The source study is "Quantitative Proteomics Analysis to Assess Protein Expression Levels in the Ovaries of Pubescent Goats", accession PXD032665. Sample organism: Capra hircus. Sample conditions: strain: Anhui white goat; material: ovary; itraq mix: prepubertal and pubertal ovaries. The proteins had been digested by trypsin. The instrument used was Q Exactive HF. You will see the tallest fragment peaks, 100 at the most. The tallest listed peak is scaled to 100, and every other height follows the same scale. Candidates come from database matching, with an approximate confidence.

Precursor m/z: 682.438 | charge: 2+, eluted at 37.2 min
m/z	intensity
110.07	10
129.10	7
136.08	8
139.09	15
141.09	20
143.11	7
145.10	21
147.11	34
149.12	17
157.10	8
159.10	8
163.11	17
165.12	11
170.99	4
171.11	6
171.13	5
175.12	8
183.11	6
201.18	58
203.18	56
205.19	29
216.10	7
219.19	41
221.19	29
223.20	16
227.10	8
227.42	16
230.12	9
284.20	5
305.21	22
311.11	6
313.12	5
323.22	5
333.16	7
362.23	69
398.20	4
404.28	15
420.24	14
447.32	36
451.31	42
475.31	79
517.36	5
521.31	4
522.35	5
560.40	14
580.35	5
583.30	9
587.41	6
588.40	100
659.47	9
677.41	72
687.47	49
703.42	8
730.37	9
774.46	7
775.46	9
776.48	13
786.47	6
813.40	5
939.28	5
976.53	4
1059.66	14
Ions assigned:
- 451.31: y1
- 580.35: y2
- 677.41: y3
- 776.48: y4
- 362.23: b1
- 475.31: b2
- 588.40: b3
- 687.47: b4
- 447.32: a2
- 560.40: a3
- 659.47: a4
- 227.10: PE internal
- 305.21: whole tag
Best hit: (itraq8)-GILVPEK(itraq8)
Confidence in the match: 98%
Lower-ranked matches: n/a
Theoretical neutral mass: 1362.8696 Da
Matched intensity: 45%
Bonds covered: 6 of 6
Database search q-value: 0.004
Stretches of unproven order: none